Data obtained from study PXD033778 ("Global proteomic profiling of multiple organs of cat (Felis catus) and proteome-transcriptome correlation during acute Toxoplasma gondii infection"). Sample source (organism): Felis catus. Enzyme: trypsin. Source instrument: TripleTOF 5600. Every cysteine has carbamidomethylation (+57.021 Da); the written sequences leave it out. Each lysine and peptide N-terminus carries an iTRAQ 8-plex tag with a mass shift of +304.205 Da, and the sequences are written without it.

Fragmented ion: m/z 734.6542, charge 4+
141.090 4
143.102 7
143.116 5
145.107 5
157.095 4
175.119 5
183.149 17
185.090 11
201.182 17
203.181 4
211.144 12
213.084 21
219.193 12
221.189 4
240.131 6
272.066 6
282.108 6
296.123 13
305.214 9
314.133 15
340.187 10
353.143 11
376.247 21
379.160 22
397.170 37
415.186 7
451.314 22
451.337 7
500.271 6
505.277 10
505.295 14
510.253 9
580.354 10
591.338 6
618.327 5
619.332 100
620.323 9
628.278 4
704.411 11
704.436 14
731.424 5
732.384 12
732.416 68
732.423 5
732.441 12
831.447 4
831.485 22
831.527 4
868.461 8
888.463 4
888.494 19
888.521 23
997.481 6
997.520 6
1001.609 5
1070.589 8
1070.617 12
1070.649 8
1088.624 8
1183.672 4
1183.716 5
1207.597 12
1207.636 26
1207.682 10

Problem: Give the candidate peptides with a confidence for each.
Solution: AENIVGLSLPDTTIPIECQEK (0.99)

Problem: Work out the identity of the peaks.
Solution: int(VG) at 157.095, int(LP-CO) at 183.149, int(PD-CO) at 185.090, int(LP) at 211.144, int(PD) at 213.084, int(PDT-H2O) at 296.123, whole tag at 305.214, int(PDT) at 314.133, int(PIE) at 340.187, b1+ at 376.247, y1+ at 451.314, b2+ at 505.295, y2+ at 580.354, a3+ at 591.338, b3+ at 619.332, int(PIECQ) at 628.278, b4+ at 732.416, b5+ at 831.485, y4+ at 868.461, b6+ at 888.521, y5+ at 997.481, b7+ at 1001.609, b8-H2O+ at 1070.617, b8+ at 1088.624, b9-H2O+ at 1183.716, y7+ at 1207.636

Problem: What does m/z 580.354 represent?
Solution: The ion y2+ accounts for m/z 580.354: the last 2 residues (EK), charge 1+.

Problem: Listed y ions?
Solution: y1, y2, y4, y5 and y7.

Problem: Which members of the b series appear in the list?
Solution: b1, b2, b3, b4, b5, b6, b7 and b8.